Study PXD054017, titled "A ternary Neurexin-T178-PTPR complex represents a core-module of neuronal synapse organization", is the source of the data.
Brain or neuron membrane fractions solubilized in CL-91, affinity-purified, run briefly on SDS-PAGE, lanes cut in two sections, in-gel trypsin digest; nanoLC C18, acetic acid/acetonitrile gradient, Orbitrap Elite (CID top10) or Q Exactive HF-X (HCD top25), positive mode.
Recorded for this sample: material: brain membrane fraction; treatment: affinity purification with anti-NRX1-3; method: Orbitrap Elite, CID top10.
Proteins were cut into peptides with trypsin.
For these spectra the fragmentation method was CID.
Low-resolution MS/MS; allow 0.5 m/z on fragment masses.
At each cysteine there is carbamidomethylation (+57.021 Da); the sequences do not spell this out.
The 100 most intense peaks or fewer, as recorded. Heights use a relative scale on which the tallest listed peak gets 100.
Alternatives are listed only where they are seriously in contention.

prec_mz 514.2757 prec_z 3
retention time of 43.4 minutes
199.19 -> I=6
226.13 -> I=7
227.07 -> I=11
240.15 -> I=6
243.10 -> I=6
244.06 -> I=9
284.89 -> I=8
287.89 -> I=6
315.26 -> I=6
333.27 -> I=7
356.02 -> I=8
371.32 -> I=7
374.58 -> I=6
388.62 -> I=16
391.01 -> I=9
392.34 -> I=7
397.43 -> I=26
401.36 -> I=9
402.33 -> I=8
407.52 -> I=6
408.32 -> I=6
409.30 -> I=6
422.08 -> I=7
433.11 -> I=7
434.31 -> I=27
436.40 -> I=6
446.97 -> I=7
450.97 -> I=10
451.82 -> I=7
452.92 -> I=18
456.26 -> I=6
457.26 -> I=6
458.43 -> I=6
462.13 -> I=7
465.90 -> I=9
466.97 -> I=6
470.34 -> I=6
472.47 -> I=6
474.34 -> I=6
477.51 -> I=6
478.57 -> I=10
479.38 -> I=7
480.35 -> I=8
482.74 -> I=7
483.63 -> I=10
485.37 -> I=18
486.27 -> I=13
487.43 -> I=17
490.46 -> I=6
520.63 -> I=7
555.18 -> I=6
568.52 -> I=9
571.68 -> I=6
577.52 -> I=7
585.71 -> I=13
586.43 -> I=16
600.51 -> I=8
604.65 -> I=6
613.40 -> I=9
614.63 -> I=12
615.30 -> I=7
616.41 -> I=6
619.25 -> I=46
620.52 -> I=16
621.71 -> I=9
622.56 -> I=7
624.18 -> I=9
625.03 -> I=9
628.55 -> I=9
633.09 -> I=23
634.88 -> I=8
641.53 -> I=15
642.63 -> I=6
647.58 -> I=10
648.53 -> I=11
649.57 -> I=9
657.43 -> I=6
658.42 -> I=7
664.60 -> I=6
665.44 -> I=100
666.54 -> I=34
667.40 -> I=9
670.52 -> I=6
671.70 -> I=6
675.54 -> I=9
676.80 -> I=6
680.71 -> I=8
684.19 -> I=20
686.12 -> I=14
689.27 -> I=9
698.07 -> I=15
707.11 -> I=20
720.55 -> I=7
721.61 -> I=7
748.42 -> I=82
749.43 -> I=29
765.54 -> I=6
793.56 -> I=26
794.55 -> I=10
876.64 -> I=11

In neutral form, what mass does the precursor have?
1539.805 Da, calculated as (m/z − 1.00728) × 3.

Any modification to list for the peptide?
The answer is no.

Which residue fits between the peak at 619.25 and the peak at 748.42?
Measured gap 129.17 versus residue mass 129.04: a match to glutamate (E).

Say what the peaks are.
b2 (244.06) | y6 2+ (397.43) | y4-NH3 or y11 3+ (485.37) | b9-H2O 2+ (568.52) | b5 (619.25) | b10 2+ (641.53) | y5 (665.44) | y5 isotope (666.54) | b11 2+ (698.07) | b6 (748.42) | b6 isotope (749.43) | y6 (793.56) | y6 isotope (794.55) | b7 (876.64)

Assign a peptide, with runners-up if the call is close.
SRFDLEKYNQLK
Confidence: 0.99
Next best: none

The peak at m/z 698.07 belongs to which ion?
The signal at m/z 698.07 corresponds to b11 2+, namely the first 11 residues (SRFDLEKYNQL), charge 2+.